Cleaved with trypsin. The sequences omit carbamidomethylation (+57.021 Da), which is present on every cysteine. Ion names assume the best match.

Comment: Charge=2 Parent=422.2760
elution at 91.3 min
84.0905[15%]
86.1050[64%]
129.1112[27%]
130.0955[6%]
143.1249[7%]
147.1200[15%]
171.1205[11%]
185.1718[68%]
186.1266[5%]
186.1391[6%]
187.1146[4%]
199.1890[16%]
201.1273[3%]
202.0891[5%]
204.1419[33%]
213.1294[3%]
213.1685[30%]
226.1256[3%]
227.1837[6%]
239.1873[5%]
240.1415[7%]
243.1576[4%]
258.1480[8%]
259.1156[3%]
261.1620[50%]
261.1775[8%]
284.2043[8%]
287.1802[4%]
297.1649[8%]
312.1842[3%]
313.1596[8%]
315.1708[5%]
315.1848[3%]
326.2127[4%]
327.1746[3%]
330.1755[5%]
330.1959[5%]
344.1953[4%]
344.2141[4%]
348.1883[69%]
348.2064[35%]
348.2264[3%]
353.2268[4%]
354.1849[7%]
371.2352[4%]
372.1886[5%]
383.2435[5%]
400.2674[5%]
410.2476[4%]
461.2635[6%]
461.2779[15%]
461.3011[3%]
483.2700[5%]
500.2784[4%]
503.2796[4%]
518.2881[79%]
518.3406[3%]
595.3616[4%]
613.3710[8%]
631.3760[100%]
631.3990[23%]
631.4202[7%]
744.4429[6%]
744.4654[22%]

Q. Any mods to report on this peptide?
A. No modification to report.

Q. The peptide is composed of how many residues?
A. Residues: 9.

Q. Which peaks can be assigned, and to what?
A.
- 631.3760: y7
- 518.2881: y6
- 348.1883: y4
- 744.4654: y8
- 461.2779: y5
- 613.3710: y7-H2O
- 330.1755: y4-H2O
- 500.2784: y6-H2O

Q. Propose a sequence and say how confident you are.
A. VLLGLSGGK (0.99)

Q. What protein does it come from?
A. tRNA 2-thiocytidine(32) synthetase TtcA (RGC53_07425, A0A0B2EHT0, Helicobacter pylori), residues 29 to 37; number of other genes with the same peptide: 6.

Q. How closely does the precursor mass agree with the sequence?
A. The theoretical m/z is 422.2686, which gives an error of +17.6 ppm.

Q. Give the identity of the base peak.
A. At m/z 631.3760: y7, corresponding to the last 7 residues (LGLSGGK), charge 1+.